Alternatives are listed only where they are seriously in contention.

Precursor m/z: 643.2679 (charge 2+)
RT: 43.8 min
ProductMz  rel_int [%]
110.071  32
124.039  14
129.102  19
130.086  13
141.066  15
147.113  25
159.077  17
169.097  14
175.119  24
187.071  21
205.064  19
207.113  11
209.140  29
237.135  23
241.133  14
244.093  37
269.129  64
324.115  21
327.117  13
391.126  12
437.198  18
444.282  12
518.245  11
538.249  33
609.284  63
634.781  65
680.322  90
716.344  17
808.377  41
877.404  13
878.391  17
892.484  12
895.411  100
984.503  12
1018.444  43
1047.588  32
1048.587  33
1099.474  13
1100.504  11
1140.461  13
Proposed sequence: GEGM(+15.99)SQAATIC(+45.99)R [firm]
Modified residues: oxidation on M4 and methylthio (MMTS) blocking on C11
Formula: C48H84N16O19S3
Theoretical neutral mass: 1284.5261 Da
Error: -3.8 ppm
Intensity explained: 50%
Cleavages seen: 10 of 11
Source protein: Fumarylacetoacetase (Fah, P25093)
Observed mass: 1284.521 Da
Order not shown by the fragments: G1-E2
Explained peaks: 895.411 y8 | 680.322 y6 | 609.284 y5 | 808.377 y7 | 244.093 b3 | 538.249 y4 | 175.119 y1 | 187.071 b2 | 324.115 y2 | 205.064 int. GM(+15.99) | 437.198 y3 | 159.077 a2 | 878.391 y8-NH3 | 1099.474 y10 | 877.404 y8-H2O | 391.126 b4

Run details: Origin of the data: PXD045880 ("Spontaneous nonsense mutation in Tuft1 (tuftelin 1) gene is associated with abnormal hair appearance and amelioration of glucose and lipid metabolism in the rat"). Sample species: Rattus norvegicus. Conditions of this sample: strain: BXH6 recombinant inbred; material: liver; genotype: wild type. Proteolysis: trypsin. Fragmentation by HCD; spectra measured on Orbitrap Exploris 480.